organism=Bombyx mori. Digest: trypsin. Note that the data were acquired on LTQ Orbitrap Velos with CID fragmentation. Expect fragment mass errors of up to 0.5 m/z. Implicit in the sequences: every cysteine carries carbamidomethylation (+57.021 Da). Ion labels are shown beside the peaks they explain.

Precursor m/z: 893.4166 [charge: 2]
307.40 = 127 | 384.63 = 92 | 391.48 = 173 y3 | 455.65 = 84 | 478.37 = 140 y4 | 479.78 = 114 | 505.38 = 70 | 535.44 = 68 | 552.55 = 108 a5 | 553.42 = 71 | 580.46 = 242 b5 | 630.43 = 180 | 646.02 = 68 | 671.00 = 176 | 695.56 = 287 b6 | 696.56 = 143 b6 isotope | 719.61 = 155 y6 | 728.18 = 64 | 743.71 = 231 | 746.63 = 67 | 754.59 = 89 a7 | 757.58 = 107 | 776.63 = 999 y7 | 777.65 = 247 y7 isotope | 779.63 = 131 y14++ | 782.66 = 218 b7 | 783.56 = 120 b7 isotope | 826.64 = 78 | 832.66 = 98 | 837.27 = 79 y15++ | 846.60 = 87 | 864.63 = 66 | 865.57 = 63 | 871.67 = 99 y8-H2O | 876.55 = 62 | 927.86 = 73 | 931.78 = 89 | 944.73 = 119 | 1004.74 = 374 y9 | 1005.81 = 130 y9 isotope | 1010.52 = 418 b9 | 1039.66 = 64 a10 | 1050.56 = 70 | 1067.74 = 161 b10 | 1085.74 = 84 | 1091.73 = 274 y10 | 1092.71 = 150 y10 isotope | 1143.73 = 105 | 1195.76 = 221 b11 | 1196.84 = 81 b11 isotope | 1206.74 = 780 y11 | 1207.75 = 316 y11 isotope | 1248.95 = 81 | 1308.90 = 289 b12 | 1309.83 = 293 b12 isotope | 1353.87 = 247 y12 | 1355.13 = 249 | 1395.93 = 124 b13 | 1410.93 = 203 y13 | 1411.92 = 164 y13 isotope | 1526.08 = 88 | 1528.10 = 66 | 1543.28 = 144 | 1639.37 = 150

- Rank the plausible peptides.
  LDFGFDSDLGQLSEDK
Certainty: 99%
Not ruled out: none found

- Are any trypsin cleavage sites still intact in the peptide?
  Zero.

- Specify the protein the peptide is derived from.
  BAT2 N-terminal domain-containing protein (A0A8R2R4Q4), residues 1525 to 1540 (other genes whose proteins hold it: 1).